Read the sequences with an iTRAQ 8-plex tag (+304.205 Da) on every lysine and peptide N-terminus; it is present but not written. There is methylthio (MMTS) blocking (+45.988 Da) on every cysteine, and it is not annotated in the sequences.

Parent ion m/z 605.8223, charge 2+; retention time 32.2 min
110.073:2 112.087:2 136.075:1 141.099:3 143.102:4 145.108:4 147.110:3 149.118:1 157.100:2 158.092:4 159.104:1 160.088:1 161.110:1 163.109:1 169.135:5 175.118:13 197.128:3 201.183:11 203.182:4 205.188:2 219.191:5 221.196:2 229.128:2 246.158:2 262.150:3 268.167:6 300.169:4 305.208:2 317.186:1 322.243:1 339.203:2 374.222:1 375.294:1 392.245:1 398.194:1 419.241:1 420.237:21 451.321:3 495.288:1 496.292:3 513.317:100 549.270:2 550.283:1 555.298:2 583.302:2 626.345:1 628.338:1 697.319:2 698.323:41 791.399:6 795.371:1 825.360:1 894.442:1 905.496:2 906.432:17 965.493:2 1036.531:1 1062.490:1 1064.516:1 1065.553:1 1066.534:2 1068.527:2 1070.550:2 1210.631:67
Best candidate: DYDPVAAR (99%)
Elemental formula: C46[13C]7H83N14[15N]O17; Theoretical neutral mass: 1209.6297 Da; Precursor mass error: +0.3 ppm; Share of listed intensity explained: 73%; Bonds covered: 7 of 7; From protein: Microtubule-associated protein RP/EB family member 1 (MAPRE1, Q15691); Location: 123-130; Observed mass: 1209.630 Da; Order not shown by the fragments: none
Marked peaks: Imm-R-NH3 at 112.09, Imm-Y at 136.08, y1-NH3 at 158.09, y1 at 175.12, int. PV at 197.13, y2-NH3 at 229.13, y2 at 246.16, y3-NH3 at 300.17, y3 at 317.19, int. PVAA at 339.20, a1 at 392.25, b1 at 420.24, y5-NH3 at 496.29, y5 at 513.32, a2 at 555.30, b2 at 583.30, y6 at 628.34, b3 at 698.32, y7 at 791.40, b4 at 795.37, b5 at 894.44, b6 at 965.49, b7 at 1036.53, p at 1210.63

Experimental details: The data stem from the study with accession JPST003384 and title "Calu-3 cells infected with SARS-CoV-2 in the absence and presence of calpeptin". Taxon: Homo sapiens. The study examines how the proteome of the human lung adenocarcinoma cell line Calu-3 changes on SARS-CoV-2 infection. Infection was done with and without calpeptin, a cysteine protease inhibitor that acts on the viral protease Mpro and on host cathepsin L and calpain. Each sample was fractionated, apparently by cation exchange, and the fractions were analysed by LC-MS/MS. Sample conditions: strain: Calu-3; material: cells. enzyme=trypsin. Run on TripleTOF 5600.